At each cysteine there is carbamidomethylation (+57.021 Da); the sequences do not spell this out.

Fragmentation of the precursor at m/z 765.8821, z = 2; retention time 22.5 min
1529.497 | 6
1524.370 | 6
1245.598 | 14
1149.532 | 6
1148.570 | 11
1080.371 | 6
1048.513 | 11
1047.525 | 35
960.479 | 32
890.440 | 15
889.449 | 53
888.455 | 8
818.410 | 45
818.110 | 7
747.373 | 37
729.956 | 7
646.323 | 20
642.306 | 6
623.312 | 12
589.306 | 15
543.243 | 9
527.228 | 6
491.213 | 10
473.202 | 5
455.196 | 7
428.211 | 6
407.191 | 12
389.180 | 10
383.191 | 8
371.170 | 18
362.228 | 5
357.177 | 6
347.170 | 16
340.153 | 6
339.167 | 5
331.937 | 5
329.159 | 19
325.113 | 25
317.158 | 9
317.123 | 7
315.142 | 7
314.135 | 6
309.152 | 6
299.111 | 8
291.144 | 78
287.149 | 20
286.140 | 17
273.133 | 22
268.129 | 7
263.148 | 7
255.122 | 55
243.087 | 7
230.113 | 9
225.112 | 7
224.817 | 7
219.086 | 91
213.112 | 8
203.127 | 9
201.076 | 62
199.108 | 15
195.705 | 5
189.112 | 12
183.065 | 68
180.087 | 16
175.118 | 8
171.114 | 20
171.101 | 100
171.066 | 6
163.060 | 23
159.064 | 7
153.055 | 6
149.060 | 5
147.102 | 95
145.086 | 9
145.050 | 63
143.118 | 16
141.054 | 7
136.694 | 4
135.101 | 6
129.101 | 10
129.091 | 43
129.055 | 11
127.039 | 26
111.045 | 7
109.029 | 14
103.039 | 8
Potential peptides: {"AVDPTSAAATGGAAAGSR": 0.99}
Mods: none | Precursor mass error: +4.1 ppm | Share of listed intensity explained: 24% | Protein: EF-hand domain-containing protein (CHLRE_17g735750v5, A0A2K3CRD3) | Position in protein: 342-359 | Taxon: Chlamydomonas reinhardtii | Stretches of unproven order: A1-V2, G12-S17
Fragment matches: y11 = 889.449, y10 = 818.410, y9 = 747.373, y13 = 1047.525, y12 = 960.479, y8 = 646.323, b2 = 171.114, b3 = 286.140, a2 = 143.118, y7 = 589.306, y15 = 1245.598, y15++ = 623.312, y14 = 1148.570, internal SAA = 230.113, y1 = 175.118, b4 = 383.191, b3-H2O = 268.129, internal DPT = 314.135, internal PTSA = 357.177, internal PTSAA = 428.211, b7 = 642.306

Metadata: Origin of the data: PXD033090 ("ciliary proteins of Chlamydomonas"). The sample comes from Chlamydomonas reinhardtii. Digestion enzyme: trypsin. Instrument and fragmentation method: Q Exactive HF, HCD.